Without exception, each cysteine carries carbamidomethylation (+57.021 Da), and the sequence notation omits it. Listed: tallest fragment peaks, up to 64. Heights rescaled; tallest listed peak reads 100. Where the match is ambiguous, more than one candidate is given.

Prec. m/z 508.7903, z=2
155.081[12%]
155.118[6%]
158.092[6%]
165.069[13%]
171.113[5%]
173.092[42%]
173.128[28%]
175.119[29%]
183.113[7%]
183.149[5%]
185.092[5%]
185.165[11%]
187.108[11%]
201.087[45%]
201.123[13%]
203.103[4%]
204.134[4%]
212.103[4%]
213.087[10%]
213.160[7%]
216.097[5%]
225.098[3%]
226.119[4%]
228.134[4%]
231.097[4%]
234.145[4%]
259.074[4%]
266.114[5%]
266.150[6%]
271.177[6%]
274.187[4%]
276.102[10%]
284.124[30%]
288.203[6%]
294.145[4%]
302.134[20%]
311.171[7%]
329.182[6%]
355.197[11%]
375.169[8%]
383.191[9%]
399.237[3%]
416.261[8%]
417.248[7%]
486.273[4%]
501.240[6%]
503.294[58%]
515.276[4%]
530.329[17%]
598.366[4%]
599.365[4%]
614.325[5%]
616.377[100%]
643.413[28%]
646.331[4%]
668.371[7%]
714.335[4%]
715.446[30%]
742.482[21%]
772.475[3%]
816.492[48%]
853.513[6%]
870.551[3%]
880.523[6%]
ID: AETVLSQLR - 99%
Mods: none; Backbone bonds with an ion: 7 of 8; Organism: Ruegeria pomeroyi; Order not fixed by the main ion series: A1-E2
Peak identities: y5 616.377, y4 503.294, y7 816.492, b2 201.087, a2 173.092, b3-H2O 284.124, y6 715.446, y1 175.119, int(TV-CO) 173.128, b3 302.134, int(TV) 201.123, int(VL-CO) 185.165, int(ET-H2O) 213.087, b4-H2O 383.191, y3 416.261, int(LSQ-H2O) 311.171, int(TV-H2O) 183.113, int(VL) 213.160, y2-NH3 271.177, y2 288.203, int(LSQ) 329.182, y1-NH3 158.092, int(SQ) 216.097, int(ET) 231.097, int(ET-CO) 203.103, y5-H2O 598.366, y3-NH3 399.237

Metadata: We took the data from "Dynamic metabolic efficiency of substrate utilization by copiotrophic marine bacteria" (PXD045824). Organisms in this study: Alteromonas macleodii and Ruegeria pomeroyi DSS-3. The sample: strain: DSS-3; material: cells; medium: acetate. Cleavage enzyme: trypsin. Spectra were acquired on Orbitrap Fusion.